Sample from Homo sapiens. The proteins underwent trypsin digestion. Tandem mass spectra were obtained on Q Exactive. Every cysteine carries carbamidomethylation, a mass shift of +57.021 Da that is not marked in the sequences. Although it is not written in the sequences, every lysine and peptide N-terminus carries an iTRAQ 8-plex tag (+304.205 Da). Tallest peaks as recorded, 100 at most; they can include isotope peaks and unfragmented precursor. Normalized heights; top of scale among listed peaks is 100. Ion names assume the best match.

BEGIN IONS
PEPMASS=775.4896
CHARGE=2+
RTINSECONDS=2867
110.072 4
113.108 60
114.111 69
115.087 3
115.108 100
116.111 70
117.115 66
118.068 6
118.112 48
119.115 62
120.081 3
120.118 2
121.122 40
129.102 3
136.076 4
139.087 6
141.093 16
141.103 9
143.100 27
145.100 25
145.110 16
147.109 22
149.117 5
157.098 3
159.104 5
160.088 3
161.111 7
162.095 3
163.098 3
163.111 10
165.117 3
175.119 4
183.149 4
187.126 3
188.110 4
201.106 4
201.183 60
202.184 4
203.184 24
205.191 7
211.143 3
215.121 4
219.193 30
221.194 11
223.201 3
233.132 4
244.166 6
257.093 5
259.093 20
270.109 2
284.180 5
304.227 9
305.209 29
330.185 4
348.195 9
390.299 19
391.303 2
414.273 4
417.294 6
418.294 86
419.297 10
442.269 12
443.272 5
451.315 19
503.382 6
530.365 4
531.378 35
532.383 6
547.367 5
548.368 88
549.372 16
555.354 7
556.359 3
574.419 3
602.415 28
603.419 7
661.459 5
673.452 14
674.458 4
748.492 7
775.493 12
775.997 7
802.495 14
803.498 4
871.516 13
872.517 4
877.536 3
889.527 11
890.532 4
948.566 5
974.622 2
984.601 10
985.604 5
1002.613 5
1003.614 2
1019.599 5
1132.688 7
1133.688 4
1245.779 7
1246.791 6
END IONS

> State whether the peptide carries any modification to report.
The answer is no.

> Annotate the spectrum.
y1 +K: 451.315
y4 +PLS: 748.492
y5 +E: 877.536
y6 +A: 948.566
y7 +A: 1019.599
y8 +L: 1132.688
b1 +L: 418.294
b2 +L: 531.378
b3 +A: 602.415
b4 +A: 673.452
b5 +E: 802.495
a1: 390.299
a2: 503.382
a3: 574.419
prec^2+: 775.493
whole tag: 305.209
tag reporter: 113.108
tag reporter: 114.111
tag reporter: 115.108
tag reporter: 116.111
tag reporter: 117.115
tag reporter: 118.112
tag reporter: 119.115
tag reporter: 120.118
tag reporter: 121.122
a1 M+1: 391.303
b1 M+1: 419.297
b2 M+1: 532.383
b3 M+1: 603.419
b4 M+1: 674.458
prec^2+ M+1: 775.997
b5 M+1: 803.498
y8 M+1: 1133.688

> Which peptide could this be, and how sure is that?
LLAAEPLSK
Assignment confidence: very strong

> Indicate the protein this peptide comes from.
Procollagen galactosyltransferase 1 (COLGALT1, Q8NBJ5), residues 509 to 517.